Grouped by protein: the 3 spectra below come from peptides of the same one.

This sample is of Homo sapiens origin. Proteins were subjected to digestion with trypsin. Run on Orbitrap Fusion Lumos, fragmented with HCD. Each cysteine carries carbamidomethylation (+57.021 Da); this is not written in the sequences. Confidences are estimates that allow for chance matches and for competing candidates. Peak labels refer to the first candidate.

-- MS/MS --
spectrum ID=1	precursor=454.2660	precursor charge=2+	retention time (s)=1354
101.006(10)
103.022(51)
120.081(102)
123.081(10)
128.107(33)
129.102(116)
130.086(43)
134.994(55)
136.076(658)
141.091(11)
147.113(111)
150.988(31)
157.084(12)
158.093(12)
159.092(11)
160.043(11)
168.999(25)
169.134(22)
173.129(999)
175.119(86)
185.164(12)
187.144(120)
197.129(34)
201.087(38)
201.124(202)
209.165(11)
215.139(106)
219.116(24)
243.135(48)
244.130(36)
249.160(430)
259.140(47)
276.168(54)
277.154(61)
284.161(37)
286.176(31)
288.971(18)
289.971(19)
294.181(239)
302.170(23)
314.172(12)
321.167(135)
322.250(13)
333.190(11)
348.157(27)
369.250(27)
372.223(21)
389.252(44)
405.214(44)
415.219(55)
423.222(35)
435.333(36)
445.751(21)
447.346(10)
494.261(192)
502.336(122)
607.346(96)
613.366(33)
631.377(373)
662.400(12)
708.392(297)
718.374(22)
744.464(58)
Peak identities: 175.119 is y1 +R; 276.168 is y2 +T; 389.252 is y3 +L; 502.336 is y4 +L; 631.377 is y5 +E; 744.464 is y6 +I; 277.154 is b2 +YI; 158.093 is y1-NH3; 372.223 is y3-NH3; 613.366 is y5-H2O; 259.140 is b2-H2O; 249.160 is a2; 445.751 is p-NH3 2+; 136.076 is immonium Y
Likeliest peptide: YIELLTR
Confidence in the match: 99%
Close rivals: none

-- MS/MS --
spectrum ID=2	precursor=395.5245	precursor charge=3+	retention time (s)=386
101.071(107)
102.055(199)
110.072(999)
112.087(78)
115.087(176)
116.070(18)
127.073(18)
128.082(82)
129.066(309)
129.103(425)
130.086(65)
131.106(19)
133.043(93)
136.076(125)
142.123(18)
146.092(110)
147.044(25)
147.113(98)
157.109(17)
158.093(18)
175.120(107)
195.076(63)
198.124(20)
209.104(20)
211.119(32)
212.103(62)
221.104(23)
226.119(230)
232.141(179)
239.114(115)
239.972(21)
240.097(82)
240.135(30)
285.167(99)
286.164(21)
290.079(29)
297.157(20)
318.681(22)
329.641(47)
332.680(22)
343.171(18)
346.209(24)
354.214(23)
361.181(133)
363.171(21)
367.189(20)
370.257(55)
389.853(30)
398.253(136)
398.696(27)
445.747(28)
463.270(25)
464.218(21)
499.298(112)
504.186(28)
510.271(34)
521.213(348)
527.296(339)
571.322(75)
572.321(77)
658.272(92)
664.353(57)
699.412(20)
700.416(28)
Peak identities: 175.120 is y1 +R; 232.141 is y2 +G; 361.181 is y3 +E; 521.213 is y4 +C; 658.272 is y5 +H; 329.641 is y5 2+; 285.167 is b2 +RQ; 398.253 is b3 +I; 527.296 is b4 +E; 664.353 is b5 +H; 332.680 is b5 2+; 157.109 is y1-H2O; 158.093 is y1-NH3; 343.171 is y3-H2O; 504.186 is y4-NH3; 510.271 is b4-NH3; 370.257 is a3; 499.298 is a4; 389.853 is p-NH3 3+; 290.079 is int CE; 101.071 is immonium Q; 102.055 is immonium E; 110.072 is immonium H; 112.087 is immonium R-NH3; 133.043 is immonium C(cam)
Likeliest peptide: RQIEHCEGR
Confidence in the match: 99%
Close rivals: none

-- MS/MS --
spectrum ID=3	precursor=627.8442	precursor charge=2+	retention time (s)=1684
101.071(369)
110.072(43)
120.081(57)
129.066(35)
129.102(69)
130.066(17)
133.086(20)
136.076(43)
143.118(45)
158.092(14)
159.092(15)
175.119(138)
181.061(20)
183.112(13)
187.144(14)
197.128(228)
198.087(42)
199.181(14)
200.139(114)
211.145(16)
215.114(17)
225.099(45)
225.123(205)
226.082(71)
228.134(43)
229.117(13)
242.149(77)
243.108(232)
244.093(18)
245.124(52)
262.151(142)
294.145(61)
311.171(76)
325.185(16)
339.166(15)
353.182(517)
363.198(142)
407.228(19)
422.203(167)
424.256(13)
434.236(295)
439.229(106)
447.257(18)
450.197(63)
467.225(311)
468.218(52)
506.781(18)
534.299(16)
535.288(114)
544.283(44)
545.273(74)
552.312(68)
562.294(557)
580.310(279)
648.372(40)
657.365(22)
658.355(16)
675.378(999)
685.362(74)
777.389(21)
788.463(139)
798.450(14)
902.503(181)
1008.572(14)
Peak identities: 175.119 is y1 +R; 262.151 is y2 +S; 363.198 is y3 +T; 434.236 is y4 +A; 562.294 is y5 +Q; 675.378 is y6 +I; 788.463 is y7 +I; 902.503 is y8 +N; 225.123 is b2 +[-17.0265]-QL; 353.182 is b3 +Q; 467.225 is b4 +N; 580.310 is b5 +I; 158.092 is y1-NH3; 245.124 is y2-NH3; 544.283 is y5-H2O; 545.273 is y5-NH3; 657.365 is y6-H2O; 658.355 is y6-NH3; 506.781 is y9-H2O 2+; 450.197 is b4-NH3; 197.128 is a2; 325.185 is a3; 439.229 is a4; 552.312 is a5; 200.139 is int NI-CO; 215.114 is int QN-CO; 228.134 is int NI; 242.149 is int LQ; 243.108 is int QN; 101.071 is immonium Q
Likeliest peptide: [-17.0265]-QLQNIIQATSR
Confidence in the match: 99%
Close rivals: none

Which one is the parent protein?
Desmoplakin (DSP, P15924).